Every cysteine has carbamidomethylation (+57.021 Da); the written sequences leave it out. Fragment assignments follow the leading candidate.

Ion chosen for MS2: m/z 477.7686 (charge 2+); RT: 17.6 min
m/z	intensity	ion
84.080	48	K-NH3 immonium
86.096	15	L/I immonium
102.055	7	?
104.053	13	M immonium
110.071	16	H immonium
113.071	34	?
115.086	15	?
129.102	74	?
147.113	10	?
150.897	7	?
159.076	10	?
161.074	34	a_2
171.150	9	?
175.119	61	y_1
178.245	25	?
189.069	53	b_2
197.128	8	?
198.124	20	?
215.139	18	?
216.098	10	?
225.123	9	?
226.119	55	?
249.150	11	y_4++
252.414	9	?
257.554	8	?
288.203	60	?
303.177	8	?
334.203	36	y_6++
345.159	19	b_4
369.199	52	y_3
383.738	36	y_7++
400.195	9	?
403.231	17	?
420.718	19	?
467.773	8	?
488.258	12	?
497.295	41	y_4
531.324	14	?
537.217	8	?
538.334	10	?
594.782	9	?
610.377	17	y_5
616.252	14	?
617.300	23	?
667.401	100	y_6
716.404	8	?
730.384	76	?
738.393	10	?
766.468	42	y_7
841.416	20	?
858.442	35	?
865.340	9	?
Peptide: GMVGIKGHR 99%
Modified residues: none
Chemical formula: C40H71N15O10S
Monoisotopic mass: 953.5229 Da
Intensity explained: 46%
Backbone bonds with an ion: 6 of 8
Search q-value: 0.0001
From protein: Phosphoserine aminotransferase (serC, A0A2D3L5L3)
Protein positions: 316-324
Taxon: Prevotella intermedia
Observed mass: 953.523 Da
Residues the ladder does not order: G1-M2, G7-H8

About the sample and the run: Species sampled: Prevotella intermedia ATCC 25611 = DSM 20706. Enzymatic digestion was performed using trypsin. The mass spectrometer was Orbitrap Fusion Lumos.